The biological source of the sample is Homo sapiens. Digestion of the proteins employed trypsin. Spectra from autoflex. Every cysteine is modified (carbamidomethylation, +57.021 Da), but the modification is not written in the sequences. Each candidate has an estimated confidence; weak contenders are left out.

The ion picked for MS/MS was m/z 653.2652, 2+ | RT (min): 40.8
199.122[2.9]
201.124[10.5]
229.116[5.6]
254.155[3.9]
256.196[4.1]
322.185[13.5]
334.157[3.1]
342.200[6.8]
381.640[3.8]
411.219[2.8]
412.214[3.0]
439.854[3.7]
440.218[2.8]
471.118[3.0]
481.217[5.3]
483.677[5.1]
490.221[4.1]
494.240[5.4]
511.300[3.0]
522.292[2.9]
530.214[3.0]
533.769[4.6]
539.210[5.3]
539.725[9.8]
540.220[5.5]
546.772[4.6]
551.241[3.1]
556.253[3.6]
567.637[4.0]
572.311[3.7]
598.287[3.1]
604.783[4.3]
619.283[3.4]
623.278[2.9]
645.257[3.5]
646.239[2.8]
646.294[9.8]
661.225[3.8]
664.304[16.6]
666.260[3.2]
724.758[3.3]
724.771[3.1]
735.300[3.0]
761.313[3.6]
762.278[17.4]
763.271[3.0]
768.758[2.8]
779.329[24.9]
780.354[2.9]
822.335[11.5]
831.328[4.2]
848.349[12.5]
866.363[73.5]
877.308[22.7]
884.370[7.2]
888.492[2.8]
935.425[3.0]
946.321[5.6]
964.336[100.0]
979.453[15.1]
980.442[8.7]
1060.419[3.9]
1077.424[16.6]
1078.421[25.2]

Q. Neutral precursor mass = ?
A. Computed: 1304.516 Da. Method: (m/z − 1.00728) × 2.

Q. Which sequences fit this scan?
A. DIISDTS(+79.97)GDFR, fairly confident, 90%; DIISDT(+79.97)SGDFR, doubtful, 5%
Too few site-determining ions to place the modification firmly.

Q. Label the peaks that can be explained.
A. 964.336 is y8, 866.363 is y8-98, 779.329 is y7-98, 877.308 is y7, 762.278 is y6, 1077.424 is y9, 664.304 is y6-98, 979.453 is y9-98, 322.185 is y2, 201.124 is a2, 342.200 is b3, 229.116 is b2, 946.321 is y8-18, 494.240 is y4, 539.210 is y9^2, 546.772 is y10-98^2, 490.221 is y9-98^2, 1060.419 is y9-17, 381.640 is y6^2, 661.225 is y5, 530.214 is y9-18^2, 411.219 is b4-18

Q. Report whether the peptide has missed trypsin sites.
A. No missed sites.

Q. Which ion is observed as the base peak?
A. What appears at m/z 964.336 is y8, namely the last 8 residues (SDTSGDFR), charge 1+.

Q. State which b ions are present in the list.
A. b2 and b3.